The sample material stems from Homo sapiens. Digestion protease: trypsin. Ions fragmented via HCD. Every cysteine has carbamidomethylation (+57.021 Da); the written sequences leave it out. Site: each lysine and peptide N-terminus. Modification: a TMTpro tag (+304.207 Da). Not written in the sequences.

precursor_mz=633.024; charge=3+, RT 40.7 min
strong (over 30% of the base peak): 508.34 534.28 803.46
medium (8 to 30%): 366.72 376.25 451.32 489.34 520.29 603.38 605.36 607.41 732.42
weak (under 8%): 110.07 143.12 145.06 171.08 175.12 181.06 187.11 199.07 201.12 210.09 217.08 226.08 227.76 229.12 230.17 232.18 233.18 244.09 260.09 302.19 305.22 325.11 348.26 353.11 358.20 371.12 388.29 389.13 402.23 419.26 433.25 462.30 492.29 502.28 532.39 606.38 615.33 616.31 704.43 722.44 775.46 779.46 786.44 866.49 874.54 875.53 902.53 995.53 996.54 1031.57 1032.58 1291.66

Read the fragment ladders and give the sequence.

With m/z 633.024 and charge 3+, the precursor has a neutral mass of 1896.050 Da.

Start at 19.018 (water plus a proton) and follow the y series from the C-terminus:
y1 451.32: +432.30 = K(+304.21)
y2 508.34: +57.02 = G
y3 607.41: +99.07 = V
y4 722.44: +115.03 = D
y5 779.46: +57.02 = G
y6 866.49: +87.03 = S
y7 995.53: +129.04 = E
Intact peptide (MH+) less the final y ion: 901.53 = residues left unassigned

Reading the b ions from the N-terminus, with a proton (1.007) as the start:
b1 376.25: +375.24 = A with the terminal +304.21
b2 489.34: +113.09 = L/I
b3 603.38: +114.04 = N
b4 732.42: +129.04 = E
b5 803.46: +71.04 = A
b6 902.53: +99.07 = V
b7 1031.57: +129.04 = E

AINEAVESGDVGK, calculated mass 1896.045 Da, is the peptide that was matched. The ladders do not distinguish L from I.

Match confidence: 0.99
Fragment annotation: 508.34 -> y(2)+ | 803.46 -> b(5)+ | 732.42 -> b(4)+ | 603.38 -> b(3)+ | 489.34 -> b(2)+ | 376.25 -> b(1)+ | 607.41 -> y(3)+ | 451.32 -> y(1)+ | 902.53 -> b(6)+ | 260.09 -> int. SGD | 779.46 -> y(5)+ | 305.22 -> intact tag | 244.09 -> int. NE | 866.49 -> y(6)+ | 229.12 -> int. VE | 722.44 -> y(4)+ | 704.43 -> y(4)-H2O+ | 775.46 -> a(5)+ | 145.06 -> int. SG | 199.07 -> int. ES-H2O | 996.54 -> y(7)+ 13C | 995.53 -> y(7)+ | 201.12 -> int. VE-CO | 389.13 -> int. ESGD | 226.08 -> int. NE-H2O | 348.26 -> a(1)+ | 1031.57 -> b(7)+ | 217.08 -> int. ES | 875.53 -> a(6)+ 13C | 874.54 -> a(6)+